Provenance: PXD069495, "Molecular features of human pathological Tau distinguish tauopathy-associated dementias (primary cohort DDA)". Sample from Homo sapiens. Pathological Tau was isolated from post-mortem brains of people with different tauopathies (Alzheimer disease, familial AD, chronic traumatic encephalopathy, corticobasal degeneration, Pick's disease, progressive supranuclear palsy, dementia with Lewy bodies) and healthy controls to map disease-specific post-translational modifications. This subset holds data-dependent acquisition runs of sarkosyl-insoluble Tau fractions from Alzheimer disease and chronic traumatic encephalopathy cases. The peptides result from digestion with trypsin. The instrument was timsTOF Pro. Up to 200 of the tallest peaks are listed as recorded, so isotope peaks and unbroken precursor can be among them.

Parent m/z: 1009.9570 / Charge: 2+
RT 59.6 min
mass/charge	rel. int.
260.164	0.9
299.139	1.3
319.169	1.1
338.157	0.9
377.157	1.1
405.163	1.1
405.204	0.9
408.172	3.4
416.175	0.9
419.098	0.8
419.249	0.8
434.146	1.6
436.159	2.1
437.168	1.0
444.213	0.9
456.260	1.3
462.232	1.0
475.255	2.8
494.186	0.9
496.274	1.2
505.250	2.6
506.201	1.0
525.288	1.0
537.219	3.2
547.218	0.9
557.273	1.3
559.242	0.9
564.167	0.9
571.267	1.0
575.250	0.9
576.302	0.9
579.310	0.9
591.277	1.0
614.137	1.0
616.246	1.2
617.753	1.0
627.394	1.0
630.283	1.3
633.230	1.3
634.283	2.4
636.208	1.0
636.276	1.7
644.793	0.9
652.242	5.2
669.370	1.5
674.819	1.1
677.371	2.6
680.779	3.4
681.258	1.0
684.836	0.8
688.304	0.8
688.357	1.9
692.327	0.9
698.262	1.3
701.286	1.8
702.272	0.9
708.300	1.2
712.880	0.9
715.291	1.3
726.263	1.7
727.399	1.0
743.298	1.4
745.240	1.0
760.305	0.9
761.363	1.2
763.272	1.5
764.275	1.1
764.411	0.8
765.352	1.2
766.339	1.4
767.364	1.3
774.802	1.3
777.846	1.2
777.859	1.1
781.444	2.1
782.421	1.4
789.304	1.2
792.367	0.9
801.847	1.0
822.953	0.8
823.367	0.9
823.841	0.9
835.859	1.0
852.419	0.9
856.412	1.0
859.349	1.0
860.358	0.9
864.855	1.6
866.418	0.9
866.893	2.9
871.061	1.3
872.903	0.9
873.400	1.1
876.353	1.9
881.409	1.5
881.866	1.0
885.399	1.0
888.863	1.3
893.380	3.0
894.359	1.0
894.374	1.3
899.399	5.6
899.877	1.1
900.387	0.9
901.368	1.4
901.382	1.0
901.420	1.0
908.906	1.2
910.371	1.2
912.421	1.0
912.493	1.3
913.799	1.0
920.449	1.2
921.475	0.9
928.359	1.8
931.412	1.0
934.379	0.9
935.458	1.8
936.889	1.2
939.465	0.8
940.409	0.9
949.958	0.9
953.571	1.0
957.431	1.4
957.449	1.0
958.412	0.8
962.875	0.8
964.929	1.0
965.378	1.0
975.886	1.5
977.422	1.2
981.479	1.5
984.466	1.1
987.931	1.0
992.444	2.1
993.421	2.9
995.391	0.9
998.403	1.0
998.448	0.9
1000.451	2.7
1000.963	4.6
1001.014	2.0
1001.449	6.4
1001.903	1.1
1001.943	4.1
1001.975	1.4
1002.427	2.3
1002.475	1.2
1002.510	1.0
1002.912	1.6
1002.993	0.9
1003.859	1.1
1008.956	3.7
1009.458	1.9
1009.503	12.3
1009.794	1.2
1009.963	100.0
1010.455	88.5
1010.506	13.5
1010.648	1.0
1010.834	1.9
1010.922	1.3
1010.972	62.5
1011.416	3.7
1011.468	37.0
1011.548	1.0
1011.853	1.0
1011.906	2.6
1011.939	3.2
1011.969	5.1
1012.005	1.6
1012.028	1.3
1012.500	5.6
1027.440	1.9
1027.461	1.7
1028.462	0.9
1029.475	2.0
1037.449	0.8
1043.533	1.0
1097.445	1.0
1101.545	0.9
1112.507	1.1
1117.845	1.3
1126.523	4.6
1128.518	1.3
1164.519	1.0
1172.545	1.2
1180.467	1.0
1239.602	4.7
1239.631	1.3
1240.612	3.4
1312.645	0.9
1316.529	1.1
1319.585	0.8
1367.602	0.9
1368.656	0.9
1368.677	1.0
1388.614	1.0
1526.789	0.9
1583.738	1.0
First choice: C[Propionamide]NFTDGALVQHQEWDGK
Confidence: 0.99
Not ruled out: none
Mods: propionamide on C1 | Calculated monoisotopic mass: 2017.8952 Da | Mass error: +2.1 ppm | Explained intensity: 12% | Bond coverage: 10 of 16 | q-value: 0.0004 | Measured neutral mass: 2017.899 Da | Order not shown by the fragments: C1-F3, G6-A7, H11-Q12, W14-G16
Peak labels: 505.25 [y4], 634.28 [y5 +E], 899.40 [y7 +HQ], 1027.46 [y8 +Q], 1126.52 [y9 +V], 1239.60 [y10 +L], 1583.74 [y14], 792.37 [y14^2], 436.16 [b3 +C[Propionamide]NF], 537.22 [b4 +T], 652.24 [b5 +D], 893.38 [b8 +GAL], 992.44 [b9 +V], 936.89 [b16^2], 763.27 [b7-17], 876.35 [b8-17], 1367.60 [b12-18], 899.88 [b15-17^2], 408.17 [a3], 1000.96 [p-18^2], 1001.45 [p-17^2], 764.28 [b7-17 iso1], 900.39 [b15-17^2 iso1], 1001.94 [p-17^2 iso1], 1028.46 [y8 iso1], 1240.61 [y10 iso1]